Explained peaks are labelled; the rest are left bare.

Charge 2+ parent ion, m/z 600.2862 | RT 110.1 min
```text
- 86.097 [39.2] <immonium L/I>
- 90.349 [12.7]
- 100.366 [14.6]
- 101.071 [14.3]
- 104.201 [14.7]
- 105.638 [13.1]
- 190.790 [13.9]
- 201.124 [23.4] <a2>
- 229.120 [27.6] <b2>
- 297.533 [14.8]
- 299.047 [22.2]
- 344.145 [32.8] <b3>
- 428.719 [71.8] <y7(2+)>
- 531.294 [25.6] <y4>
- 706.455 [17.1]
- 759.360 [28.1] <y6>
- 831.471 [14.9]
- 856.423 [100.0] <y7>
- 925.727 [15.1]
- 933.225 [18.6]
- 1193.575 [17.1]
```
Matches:
1. LDDPNNENIR: 90%
Formula: C48H78N16O20
Calculated monoisotopic mass: 1198.5578 Da
Error: +0.0 ppm
Matched intensity: 63%
Cleavages seen: 4 of 9
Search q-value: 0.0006
Observed mass: 1198.558 Da

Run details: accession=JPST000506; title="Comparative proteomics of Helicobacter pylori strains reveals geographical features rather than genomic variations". The sample: organism: Helicobacter pylori. Proteins were subjected to digestion with trypsin.